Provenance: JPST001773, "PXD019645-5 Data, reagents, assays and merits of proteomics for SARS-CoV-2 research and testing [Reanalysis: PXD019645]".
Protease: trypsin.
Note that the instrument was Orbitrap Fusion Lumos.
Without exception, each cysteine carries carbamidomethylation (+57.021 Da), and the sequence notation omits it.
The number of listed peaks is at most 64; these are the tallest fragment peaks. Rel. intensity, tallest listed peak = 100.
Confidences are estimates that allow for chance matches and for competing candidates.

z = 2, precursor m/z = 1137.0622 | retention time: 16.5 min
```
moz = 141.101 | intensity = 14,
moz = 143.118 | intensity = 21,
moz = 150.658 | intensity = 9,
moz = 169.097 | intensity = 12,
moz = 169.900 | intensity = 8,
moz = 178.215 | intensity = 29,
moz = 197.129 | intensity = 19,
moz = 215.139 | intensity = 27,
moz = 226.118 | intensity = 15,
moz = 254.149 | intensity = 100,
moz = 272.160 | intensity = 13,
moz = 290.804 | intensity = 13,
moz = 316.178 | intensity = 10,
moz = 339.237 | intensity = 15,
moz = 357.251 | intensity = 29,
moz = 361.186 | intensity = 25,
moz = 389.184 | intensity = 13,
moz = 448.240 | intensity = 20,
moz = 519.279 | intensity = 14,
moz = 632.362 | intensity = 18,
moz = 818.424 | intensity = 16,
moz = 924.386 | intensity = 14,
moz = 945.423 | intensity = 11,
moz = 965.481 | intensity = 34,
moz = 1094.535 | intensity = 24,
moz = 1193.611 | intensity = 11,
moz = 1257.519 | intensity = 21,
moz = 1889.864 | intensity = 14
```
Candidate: LTGIPAGYCFVEFADLATAEK
ID confidence: fairly confident, 90%
Modifications: only the fixed ones
Molecular formula: C104H157N23O32S
Theoretical neutral mass: 2272.1086 Da
Explained intensity: 55%
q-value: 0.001
Stretches of unproven order: L1-T2, I4-F10, E12-F13, A14-D15, T18-K21
Fragment assignments: 141.101 [internal PA-CO], 169.097 [internal PA], 197.129 [b(2)-H2O], 215.139 [b(2)], 226.118 [internal PAG], 254.149 [b(3)-H2O], 272.160 [b(3)], 389.184 [internal PAGY], 448.240 [y(4)], 519.279 [y(5)], 632.362 [y(6)], 818.424 [y(8)], 1094.535 [y(10)], 1193.611 [y(11)]